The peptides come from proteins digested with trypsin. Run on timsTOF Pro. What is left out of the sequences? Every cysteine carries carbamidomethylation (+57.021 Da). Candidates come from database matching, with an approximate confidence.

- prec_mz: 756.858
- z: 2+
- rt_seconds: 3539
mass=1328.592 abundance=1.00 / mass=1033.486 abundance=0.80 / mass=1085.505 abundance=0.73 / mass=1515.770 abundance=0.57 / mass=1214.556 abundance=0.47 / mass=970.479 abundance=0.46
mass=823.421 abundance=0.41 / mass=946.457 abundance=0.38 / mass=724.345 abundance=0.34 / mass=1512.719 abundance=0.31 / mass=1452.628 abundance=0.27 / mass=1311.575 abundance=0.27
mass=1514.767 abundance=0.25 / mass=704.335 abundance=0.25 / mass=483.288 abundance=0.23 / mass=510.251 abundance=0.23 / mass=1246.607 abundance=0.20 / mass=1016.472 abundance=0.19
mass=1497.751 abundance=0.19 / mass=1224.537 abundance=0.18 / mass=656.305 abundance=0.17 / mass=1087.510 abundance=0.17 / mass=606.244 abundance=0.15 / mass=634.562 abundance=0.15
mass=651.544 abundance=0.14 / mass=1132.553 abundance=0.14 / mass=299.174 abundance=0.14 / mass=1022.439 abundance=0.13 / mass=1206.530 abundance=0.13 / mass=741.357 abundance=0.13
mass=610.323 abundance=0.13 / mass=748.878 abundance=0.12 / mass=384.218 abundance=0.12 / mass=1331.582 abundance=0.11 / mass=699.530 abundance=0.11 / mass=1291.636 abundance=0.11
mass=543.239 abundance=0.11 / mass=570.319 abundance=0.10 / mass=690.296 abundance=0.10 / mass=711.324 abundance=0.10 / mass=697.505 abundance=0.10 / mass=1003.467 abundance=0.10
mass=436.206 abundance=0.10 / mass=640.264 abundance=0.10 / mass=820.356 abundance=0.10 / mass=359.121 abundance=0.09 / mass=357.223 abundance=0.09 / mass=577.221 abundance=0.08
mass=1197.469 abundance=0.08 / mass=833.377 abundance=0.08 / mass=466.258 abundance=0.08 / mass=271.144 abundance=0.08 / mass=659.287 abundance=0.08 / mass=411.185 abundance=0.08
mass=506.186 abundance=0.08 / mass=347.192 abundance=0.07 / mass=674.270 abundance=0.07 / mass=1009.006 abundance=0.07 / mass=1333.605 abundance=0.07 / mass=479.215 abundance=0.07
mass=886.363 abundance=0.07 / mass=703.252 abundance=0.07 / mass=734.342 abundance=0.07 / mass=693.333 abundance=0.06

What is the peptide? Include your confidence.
{"AINEDFVDVYAEK": "99%"}

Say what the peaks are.
y11 1328.592, y9 1085.505, y10 1214.556, y8 970.479, y7 823.421, y6 724.345, precursor 1512.719, y11-17 1311.575, y4 510.251, b3 299.174, b5 543.239, b6 690.296, b9 1003.467, b4-17 411.185, int(NEDF) 506.186, y3 347.192

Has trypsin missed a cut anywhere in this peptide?
No missed cleavages.